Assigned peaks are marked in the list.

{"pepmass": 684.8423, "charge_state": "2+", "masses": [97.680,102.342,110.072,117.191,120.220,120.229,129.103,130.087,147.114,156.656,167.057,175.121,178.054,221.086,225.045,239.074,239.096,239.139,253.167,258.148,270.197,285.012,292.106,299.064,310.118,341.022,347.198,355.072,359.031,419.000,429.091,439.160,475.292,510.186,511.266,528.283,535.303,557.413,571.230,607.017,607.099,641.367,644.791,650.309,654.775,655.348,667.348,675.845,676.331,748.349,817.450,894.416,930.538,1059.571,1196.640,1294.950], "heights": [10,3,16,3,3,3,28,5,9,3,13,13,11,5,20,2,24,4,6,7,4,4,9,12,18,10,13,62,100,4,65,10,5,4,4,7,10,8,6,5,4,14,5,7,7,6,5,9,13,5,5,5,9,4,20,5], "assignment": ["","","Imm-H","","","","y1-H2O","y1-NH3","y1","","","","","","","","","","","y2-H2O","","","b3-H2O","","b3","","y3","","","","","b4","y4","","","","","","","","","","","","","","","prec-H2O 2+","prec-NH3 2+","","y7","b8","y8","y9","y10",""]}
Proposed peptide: GDHELNEVKAEK, 99%
Formula: C57H93N17O22
Calculated monoisotopic mass: 1367.6681 Da
Precursor error: +1.4 ppm
Intensity explained: 27%
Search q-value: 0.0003
Residues whose order the peaks leave open: G1-D2, N6-V8, A10-E11

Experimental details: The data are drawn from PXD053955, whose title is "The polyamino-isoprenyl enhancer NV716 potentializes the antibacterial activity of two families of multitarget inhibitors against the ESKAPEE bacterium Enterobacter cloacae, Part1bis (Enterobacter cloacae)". organism=Enterobacter cloacae. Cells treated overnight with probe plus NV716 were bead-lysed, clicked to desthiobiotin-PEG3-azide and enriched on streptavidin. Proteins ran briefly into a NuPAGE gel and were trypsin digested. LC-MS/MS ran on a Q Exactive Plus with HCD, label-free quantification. The sample: strain: ATCC 23355; material: cell lysate; extract: streptavidin enrichment of click-labelled proteins. Proteins were proteolysed with trypsin. Acquisition was done on Q Exactive Plus. The peak lists were processed by MaxQuant, which moves fragments of known charge to their 1+ m/z.